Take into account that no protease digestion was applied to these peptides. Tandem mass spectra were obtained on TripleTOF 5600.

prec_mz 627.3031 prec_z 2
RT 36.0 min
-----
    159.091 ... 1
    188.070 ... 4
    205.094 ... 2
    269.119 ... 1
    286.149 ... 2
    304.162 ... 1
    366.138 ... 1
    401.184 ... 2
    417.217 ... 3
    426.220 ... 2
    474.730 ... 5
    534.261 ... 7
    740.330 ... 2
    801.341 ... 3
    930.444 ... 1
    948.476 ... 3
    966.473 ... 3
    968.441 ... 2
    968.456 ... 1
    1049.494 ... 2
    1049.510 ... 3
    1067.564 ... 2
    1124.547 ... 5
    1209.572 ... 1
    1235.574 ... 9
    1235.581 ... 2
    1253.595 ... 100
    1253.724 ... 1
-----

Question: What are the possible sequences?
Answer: ERDLYRDTW
Posterior probability: 0.99

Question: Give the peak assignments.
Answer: 205.094 y1, 740.330 y5, 968.441 y7, 1124.547 y8, 286.149 b2, 401.184 b3, 417.217 b6++, 474.730 b7++, 1049.494 b8, 269.119 b2-NH3, 930.444 b7-H2O, 159.091 immonium W

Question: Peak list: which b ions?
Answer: b2, b3, b6, b7 and b8.

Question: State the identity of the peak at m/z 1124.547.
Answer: The peak at m/z 1124.547 is assigned to y8, which represents the last 8 residues (RDLYRDTW), charge 1+.

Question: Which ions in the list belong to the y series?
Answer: y1, y5, y7 and y8.

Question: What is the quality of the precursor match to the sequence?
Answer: Against the calculated m/z of 627.2991, the error is +6.4 ppm.